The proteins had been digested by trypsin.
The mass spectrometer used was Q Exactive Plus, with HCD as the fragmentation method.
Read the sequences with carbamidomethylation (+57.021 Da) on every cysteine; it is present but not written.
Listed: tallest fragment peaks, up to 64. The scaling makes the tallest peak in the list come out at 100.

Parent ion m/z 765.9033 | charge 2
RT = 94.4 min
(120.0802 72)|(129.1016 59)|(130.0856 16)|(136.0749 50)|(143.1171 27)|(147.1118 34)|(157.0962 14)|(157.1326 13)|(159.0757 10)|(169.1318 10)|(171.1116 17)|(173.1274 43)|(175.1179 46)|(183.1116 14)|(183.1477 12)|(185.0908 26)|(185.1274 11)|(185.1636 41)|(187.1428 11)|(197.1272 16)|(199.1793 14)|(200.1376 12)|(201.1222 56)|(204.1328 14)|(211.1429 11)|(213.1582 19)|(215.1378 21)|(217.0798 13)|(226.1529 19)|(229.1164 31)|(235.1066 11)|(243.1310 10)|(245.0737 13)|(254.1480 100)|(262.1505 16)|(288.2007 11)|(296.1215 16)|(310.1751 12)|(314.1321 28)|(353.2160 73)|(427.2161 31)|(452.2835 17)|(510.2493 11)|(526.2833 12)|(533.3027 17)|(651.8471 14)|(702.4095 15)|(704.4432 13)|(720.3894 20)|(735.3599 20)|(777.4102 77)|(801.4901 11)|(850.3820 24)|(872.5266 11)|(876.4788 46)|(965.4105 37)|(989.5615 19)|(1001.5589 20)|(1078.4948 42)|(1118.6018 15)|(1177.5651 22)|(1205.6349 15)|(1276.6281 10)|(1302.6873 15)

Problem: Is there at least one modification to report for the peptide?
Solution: No, there is none to report.

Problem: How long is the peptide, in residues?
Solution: Residues: 14.

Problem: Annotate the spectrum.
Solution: 147.1118 -> y1, 310.1751 -> y2, 510.2493 -> y4, 720.3894 -> y6, 777.4102 -> y7, 876.4788 -> y8, 989.5615 -> y9, 1118.6018 -> y10, 1205.6349 -> y11, 1302.6873 -> y12, 651.8471 -> y12 2+, 229.1164 -> b2, 129.1016 -> y1-H2O, 130.0856 -> y1-NH3, 201.1222 -> a2, 254.1480 -> internal-VGP, 296.1215 -> internal-EPS-H2O, 314.1321 -> internal-EPS, 427.2161 -> internal-PSEL, 526.2833 -> internal-PSELV, 136.0749 -> Imm-Y

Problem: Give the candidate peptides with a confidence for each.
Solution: VEPSELVGPIAEYK
Chance of being right: 99%

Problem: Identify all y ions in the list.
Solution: y1, y2, y4, y6, y7, y8, y9, y10, y11 and y12.

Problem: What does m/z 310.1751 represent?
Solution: Ion y2 is the peak at m/z 310.1751: the last 2 residues (YK), charge 1+.

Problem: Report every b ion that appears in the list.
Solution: b2.